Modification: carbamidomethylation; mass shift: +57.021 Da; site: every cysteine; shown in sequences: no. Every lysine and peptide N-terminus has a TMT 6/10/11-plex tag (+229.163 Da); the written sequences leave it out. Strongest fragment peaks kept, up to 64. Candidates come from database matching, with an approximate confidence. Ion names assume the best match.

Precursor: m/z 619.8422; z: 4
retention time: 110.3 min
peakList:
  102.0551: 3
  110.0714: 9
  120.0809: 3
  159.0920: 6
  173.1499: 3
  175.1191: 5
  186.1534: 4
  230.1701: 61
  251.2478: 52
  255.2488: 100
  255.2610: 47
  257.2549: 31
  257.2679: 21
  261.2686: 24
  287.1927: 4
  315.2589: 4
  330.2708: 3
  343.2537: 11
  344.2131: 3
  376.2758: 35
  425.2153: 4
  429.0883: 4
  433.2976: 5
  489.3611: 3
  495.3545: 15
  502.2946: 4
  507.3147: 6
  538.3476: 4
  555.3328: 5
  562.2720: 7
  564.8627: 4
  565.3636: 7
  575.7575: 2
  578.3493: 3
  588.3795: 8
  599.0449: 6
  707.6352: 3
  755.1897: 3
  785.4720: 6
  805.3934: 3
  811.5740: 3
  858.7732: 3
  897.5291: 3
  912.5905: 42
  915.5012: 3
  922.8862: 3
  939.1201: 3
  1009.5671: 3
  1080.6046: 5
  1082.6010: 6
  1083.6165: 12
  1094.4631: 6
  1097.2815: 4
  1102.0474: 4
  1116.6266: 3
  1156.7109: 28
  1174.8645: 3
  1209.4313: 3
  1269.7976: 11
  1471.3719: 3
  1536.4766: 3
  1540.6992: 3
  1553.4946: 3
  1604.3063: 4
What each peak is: 102.0551 (imm E); 110.0714 (imm H); 120.0809 (imm F); 175.1191 (y1); 230.1701 (whole tag); 315.2589 (a1); 343.2537 (b1); 425.2153 (y3); 555.3328 (b3); 562.2720 (y4); 805.3934 (y7); 912.5905 (b4); 1094.4631 (y9); 1156.7109 (b6); 1269.7976 (b7)
Shortlist:
1. IPDKPFIICEGSVHSYR: confident, 99%
Elemental formula: C107[13C]8H180N26[15N]2O30S
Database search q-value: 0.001
Observed mass: 2475.340 Da
Residues whose order the peaks leave open: P2-D3, P5-F6, C9-E10, G11-V13, S15-Y16

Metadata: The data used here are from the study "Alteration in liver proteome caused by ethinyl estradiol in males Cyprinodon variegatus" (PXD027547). Sample: Cyprinodon variegatus. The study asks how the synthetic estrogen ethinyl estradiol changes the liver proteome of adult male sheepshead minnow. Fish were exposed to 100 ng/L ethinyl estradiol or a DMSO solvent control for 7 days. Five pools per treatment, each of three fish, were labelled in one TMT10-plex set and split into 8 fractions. Conditions of this sample: run type: fraction series; material: liver; sex: male; TMT mix: 5 ethinyl estradiol 100 ng/L pools and 5 solvent control (DMSO) pools; time: 7 days exposure. Enzymatic digestion was performed using trypsin. The data come from LTQ Orbitrap Elite.